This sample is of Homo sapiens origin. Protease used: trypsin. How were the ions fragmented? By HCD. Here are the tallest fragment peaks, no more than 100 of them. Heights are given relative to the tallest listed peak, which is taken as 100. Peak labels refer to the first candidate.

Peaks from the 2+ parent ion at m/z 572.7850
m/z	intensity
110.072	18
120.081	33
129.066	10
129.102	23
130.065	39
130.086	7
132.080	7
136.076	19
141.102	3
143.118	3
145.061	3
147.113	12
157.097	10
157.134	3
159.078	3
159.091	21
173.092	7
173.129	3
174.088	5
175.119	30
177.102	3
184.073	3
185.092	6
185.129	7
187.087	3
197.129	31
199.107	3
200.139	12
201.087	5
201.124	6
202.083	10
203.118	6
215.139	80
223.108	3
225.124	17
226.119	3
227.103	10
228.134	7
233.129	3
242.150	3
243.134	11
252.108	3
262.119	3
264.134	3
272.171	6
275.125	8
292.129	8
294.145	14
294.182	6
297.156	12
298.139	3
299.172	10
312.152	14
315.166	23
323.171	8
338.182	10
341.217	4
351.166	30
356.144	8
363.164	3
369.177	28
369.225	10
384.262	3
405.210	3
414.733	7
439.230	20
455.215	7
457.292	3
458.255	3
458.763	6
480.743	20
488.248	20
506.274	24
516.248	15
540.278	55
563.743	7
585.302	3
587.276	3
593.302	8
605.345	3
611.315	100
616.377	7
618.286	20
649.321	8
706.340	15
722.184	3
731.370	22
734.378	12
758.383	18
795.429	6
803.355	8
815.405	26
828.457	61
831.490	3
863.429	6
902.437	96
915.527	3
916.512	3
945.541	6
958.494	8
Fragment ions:
| m/z | ion |
|---|---|
| 611.32 | y(5) |
| 902.44 | y(8) |
| 215.14 | a(2) |
| 540.28 | y(4) |
| 120.08 | imm. F |
| 175.12 | y(1) |
| 369.18 | b(4)-H2O |
| 815.41 | y(7) |
| 439.23 | y(3) |
| 136.08 | imm. Y |
| 758.38 | y(6) |
| 225.12 | b(2)-H2O |
| 516.25 | b(5)-H2O |
| 706.34 | b(7) |
| 312.15 | b(3)-H2O |
| 297.16 | y(5)-H2O++ |
| 243.13 | b(2) |
| 338.18 | y(2) |
| 593.30 | y(5)-H2O |
| 292.13 | internal SGF |
| 173.09 | internal AT |
| 201.12 | internal IS |
| 587.28 | b(6)-H2O |
| 145.06 | internal SG |
| 173.13 | internal IS-CO |
| 405.21 | internal ISGF |
| 363.16 | internal SGFA |
Plausible peptides:
#1 EISGFATTYR (99%)
Formula: C51H77N13O17
Explained intensity: 48%
Bond coverage: 8 of 9
Protein match: Beta-1,4 N-acetylgalactosaminyltransferase 1 (B4GALNT1, Q00973)
Organism: Homo sapiens
Precursor neutral mass: 1143.555 Da